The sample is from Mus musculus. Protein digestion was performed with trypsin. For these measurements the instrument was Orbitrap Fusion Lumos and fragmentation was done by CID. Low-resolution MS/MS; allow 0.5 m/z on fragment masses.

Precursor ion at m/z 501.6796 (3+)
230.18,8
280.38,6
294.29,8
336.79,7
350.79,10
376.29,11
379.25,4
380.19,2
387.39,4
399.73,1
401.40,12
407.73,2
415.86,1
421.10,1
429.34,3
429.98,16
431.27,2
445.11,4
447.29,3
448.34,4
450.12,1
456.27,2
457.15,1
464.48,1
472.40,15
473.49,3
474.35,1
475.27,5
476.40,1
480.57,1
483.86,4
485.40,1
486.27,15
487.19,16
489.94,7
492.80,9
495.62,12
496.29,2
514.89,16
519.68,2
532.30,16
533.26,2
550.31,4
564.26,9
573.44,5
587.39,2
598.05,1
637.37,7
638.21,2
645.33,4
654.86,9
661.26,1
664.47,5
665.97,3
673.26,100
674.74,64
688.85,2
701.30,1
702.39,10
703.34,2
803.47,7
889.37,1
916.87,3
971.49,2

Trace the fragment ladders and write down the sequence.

The precursor m/z of 501.6796 at charge 3+ translates to a neutral mass of 1502.017 Da.

From the C-terminus, the y series, with water plus one proton (19.018) as its origin:
y1 376.29: +357.27 = K(+229.16)
y2 475.27: +98.98 = V
y3 532.30: +57.03 = G
y4 645.33: +113.03 = L/I
y5 702.39: +57.06 = G
y6 803.47: +101.08 = T
Taking the last y ion from MH+ leaves 699.55 = a gap that fits K(+229.16) + L/I, after taking off the terminal +229.16 (order open)

b ions read from the N-terminal end; the starting point is a proton (1.007):
b1 587.39: +586.38 = K(+229.16) with the terminal +229.16
b ion 971.49: +384.10 = a gap (residues unknown)
Subtract the last b ion from the whole peptide (MH+, less water): 513.52 = a gap that fits K(+229.16) + R (order open)

The complement of y 803.47 lies 113.17 from b 587.39: L/I

The peptide that matches is [+229.1629]-K[+229.1629]ITGLGVK[+229.1629], with a calculated mass of 1502.016 Da. The masses do not tell L from I, so that choice is not read from the ladders.

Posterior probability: 99%
Fragment assignments: 294.29 [b1^2] | 350.79 [b2^2] | 376.29 [y1] | 401.40 [b3^2] | 429.98 [b4^2] | 475.27 [y2] | 476.40 [y2 iso1] | 486.27 [b5^2] | 495.62 [precursor-H2O^3] | 514.89 [b6^2] | 532.30 [y3] | 533.26 [y3 iso1] | 564.26 [b7^2] | 587.39 [b1] | 645.33 [y4] | 702.39 [y5] | 703.34 [y5 iso1] | 803.47 [y6] | 971.49 [b5]